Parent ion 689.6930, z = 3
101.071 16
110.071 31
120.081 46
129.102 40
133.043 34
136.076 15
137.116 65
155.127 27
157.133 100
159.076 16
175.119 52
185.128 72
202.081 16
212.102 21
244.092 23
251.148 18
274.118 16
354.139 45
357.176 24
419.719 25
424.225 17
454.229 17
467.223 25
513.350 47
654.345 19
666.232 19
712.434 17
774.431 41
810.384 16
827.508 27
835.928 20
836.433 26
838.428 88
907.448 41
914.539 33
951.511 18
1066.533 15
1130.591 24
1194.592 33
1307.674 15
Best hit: LASTNSSVLGADLPSSM(+15.99)K(+8.01)EK(+8.01)
Estimated probability: 90%
PTMs: oxidation on M17, a heavy SILAC label on K18 and a heavy SILAC label on K20; Chemical formula: C73[13C]12H147N19[15N]4O33S; Calculated monoisotopic mass: 2066.0536 Da; Error: +1.7 ppm; Bonds covered: 8 of 19; From protein: Treacle protein (TCOF1, Q13428); Position in protein: 105-124; Organism: Homo sapiens; Observed mass: 2066.057 Da
Marked peaks: 137.116 (y1-H2O) | 155.127 (y1) | 157.133 (a2) | 185.128 (b2) | 244.092 (internal-GAD) | 357.176 (internal-LGAD) | 419.719 (y7++) | 654.345 (y5) | 774.431 (y7-CH4SO) | 838.428 (y7) | 951.511 (y8) | 1066.533 (y9) | 1130.591 (y11-CH4SO) | 1194.592 (y11) | 1307.674 (y12)

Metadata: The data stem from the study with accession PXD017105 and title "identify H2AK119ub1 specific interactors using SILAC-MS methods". Source organism: Homo sapiens. Proteolytic enzyme: trypsin. The spectra come from Q Exactive, and fragmentation was by HCD.